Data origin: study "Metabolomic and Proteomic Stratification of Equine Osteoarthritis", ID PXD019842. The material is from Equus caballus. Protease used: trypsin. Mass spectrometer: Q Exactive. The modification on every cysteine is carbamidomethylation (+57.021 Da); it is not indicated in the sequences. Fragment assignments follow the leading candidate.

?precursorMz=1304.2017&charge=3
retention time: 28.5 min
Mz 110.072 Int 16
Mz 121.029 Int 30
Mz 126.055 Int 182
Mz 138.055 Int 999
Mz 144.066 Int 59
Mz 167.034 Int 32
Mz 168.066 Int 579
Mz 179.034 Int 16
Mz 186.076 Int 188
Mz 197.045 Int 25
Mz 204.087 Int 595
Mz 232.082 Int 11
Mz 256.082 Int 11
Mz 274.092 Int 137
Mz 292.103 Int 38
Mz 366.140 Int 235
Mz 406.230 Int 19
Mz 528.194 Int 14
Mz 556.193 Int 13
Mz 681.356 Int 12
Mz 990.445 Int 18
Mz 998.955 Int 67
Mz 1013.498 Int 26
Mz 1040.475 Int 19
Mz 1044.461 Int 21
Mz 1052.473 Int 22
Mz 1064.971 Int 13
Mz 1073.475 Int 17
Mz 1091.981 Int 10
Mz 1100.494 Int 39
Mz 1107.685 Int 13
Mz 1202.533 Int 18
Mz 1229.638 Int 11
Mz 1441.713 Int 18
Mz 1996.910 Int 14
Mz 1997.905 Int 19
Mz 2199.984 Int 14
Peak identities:
406.23	y4+
681.36	y6+ +FQ
1229.64	y10+
1441.71	y12+ +PD
556.19	b5+
138.06	HexNAc fragment
144.07	HexNAc fragment
168.07	HexNAc-2H2O
186.08	HexNAc-H2O
204.09	HexNAc
274.09	NeuAc-H2O
292.10	NeuAc
366.14	HexHexNAc
528.19	Hex2HexNAc
998.96	Y0++
1100.49	Y1++
1996.91	Y0+
2199.98	Y1+
110.07	H immonium
1997.91	Y0+ 13C
Proposed peptides:
1. N[Glycan:HexNAc4Hex5NeuAc1]GSHCPDKFCLFQSATK (0.90)
Calculated mass: 3909.5701 Da; Intensity explained: 86%; Bonds covered: 4 of 16; Precursor neutral mass: 3909.583 Da; Stretches of unproven order: N1-C5, P6-D7, K8-L11, F12-Q13, S14-K17